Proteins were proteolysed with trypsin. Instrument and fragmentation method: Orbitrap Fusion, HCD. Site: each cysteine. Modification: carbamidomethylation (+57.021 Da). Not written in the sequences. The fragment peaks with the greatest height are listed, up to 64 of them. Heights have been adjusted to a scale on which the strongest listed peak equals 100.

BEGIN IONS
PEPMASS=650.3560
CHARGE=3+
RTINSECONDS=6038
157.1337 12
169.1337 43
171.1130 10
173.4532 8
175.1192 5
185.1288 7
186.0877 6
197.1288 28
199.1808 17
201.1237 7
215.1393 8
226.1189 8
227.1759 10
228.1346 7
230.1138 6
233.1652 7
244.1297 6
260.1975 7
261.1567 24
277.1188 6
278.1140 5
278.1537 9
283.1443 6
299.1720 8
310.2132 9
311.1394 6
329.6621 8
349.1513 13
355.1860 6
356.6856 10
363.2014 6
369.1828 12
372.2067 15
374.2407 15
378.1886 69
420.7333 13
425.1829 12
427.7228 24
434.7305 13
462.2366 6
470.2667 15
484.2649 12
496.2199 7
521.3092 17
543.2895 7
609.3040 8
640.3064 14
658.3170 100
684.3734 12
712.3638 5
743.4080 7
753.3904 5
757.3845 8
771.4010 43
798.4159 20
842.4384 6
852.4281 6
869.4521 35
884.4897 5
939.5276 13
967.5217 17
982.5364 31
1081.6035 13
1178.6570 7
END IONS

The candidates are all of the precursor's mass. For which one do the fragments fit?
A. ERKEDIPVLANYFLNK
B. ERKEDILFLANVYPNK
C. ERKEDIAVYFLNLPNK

Select A (ERKEDIPVLANYFLNK). Matched b and y fragment ions: 16 for A, 7 for B and 7 for C.

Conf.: 0.99
Assignments: 658.3170 b5, 169.1337 int(PV-CO), 771.4010 b6, 869.4521 y7, 982.5364 y8, 197.1288 int(PV), 261.1567 y2, 798.4159 y6, 967.5217 b8, 521.3092 y4, 374.2407 y3, 640.3064 b5-H2O, 349.1513 int(ANY), 939.5276 a8, 434.7305 b7++, 1081.6035 y9, 484.2649 b8++, 157.1337 int(LA-CO), 684.3734 y5, 425.1829 int(NYF), 310.2132 int(IPV), 329.6621 b5++, 299.1720 int(LAN), 543.2895 b4, 743.4080 a6, 1178.6570 y10, 185.1288 int(LA), 496.2199 int(ANYF), 228.1346 int(LN), 244.1297 y2-NH3, 186.0877 int(AN), 462.2366 int(LANY), 311.1394 int(YF), 283.1443 int(YF-CO), 852.4281 y7-NH3, 753.3904 b6-H2O, 278.1140 int(NY)